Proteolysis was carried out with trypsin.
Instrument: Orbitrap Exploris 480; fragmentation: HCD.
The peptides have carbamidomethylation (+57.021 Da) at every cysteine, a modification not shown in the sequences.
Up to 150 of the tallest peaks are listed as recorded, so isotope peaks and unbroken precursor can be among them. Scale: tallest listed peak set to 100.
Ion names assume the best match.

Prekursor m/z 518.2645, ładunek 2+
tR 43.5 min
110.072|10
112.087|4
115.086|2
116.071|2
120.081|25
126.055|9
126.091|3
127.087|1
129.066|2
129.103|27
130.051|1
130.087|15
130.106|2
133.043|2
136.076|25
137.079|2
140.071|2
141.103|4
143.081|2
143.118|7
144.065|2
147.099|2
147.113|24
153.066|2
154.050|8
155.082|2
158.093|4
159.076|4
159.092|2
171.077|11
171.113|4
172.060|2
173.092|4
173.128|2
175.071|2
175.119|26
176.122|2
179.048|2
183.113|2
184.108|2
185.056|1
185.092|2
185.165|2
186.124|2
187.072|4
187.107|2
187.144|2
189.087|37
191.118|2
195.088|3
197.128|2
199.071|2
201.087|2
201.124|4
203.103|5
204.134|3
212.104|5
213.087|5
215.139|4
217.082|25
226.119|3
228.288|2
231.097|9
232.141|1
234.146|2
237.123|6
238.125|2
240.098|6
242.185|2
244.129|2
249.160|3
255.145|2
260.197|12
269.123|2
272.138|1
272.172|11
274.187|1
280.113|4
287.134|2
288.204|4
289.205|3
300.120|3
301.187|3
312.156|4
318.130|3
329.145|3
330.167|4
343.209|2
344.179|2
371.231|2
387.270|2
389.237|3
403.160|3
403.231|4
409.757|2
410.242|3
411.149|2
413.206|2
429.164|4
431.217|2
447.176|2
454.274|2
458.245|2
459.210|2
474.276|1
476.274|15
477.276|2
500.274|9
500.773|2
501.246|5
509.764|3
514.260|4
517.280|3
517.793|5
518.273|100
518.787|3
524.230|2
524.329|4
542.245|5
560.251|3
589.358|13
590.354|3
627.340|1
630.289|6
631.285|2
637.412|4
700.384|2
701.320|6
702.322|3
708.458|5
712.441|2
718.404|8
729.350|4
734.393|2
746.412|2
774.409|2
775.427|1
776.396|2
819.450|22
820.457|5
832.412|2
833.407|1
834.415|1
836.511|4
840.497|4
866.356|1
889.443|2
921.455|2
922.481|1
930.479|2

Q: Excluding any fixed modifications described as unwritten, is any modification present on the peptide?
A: Negative.

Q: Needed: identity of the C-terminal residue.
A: Lysine, written K.

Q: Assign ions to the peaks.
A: y1 147.113; y2 260.197; y3 389.237; y4 476.274; y5 589.358; y6 718.404; y7 819.450; b2 217.082; b3 318.130; b4 447.176; b5 560.251; y1-H2O 129.103; y1-NH3 130.087; y2-H2O 242.185; y3-H2O 371.231; y6-H2O 700.384; y8-H2O 930.479; b2-H2O 199.071; b3-H2O 300.120; b4-H2O 429.164; b5-H2O 542.245; a2 189.087; int. EIS-H2O 312.156; int. EIS 330.167; int. TEIS 431.217; int. EISE 459.210; y1-H2O M+1 130.106; y4 M+1 477.276; y7 M+1 820.457

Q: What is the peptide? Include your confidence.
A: SETEISEIK, confident, 99%

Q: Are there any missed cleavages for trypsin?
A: None were missed.

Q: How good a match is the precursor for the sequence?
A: A theoretical m/z of 518.2639 puts the error at +1.2 ppm.